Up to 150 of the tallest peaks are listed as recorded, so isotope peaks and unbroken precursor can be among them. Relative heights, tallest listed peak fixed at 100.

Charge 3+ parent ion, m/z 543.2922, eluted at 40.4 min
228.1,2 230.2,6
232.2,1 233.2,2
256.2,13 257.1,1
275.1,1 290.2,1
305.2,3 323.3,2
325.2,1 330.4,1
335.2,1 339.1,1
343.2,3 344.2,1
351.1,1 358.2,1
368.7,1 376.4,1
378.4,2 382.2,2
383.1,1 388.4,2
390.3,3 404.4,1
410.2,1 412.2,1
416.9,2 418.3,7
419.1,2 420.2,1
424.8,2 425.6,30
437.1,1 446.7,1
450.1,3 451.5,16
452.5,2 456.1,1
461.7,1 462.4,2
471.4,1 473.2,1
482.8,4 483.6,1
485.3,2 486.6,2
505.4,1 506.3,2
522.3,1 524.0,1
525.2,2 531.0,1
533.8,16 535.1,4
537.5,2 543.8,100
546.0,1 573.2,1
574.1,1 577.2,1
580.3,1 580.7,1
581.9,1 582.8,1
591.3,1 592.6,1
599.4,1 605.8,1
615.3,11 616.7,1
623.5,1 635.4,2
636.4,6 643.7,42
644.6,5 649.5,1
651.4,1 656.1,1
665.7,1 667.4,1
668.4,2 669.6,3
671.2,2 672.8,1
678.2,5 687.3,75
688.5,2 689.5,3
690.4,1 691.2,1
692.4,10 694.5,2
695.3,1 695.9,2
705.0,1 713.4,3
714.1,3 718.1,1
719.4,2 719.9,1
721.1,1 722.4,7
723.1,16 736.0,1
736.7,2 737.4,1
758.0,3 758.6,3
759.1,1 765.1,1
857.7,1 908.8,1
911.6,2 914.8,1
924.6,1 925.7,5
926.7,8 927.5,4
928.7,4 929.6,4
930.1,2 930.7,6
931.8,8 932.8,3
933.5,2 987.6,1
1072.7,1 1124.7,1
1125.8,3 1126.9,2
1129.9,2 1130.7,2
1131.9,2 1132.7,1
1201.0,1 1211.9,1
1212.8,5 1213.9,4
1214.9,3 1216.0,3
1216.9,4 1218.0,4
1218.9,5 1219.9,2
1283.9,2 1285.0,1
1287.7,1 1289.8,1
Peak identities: 451.5 (y1 +K[TMTpro]), 425.6 (y4²⁺ +LRE), 533.8 (y6²⁺ +TD), 615.3 (y7²⁺ +Y), 643.7 (y8²⁺ +G), 687.3 (y9²⁺ +S), 722.4 (y10²⁺ +A), 758.0 (y11²⁺ +A), 256.2 (b3 +[Acetyl]-AAA), 343.2 (b4 +S), 228.1 (a3), 452.5 (y1 13C)
Suggested sequence: [Acetyl]-AAASGYTDLREK[TMTpro] - confident
PTMs: acetylation on the N-terminus and a TMTpro tag on K12 | Precursor error: +0.6 ppm | Bond coverage: 8 of 11 | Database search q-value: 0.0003 | Species: Mus musculus | Neutral mass: 1626.855 Da

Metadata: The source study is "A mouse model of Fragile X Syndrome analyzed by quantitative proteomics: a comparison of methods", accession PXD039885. Sample origin: Mus musculus. Recorded for this sample: material: cerebellum; tmt mix: wild type and Fmr1 knockout. Digestion was done with trypsin. These are HCD spectra acquired on Orbitrap Eclipse. MS2 resolution: low (0.5 m/z tolerance).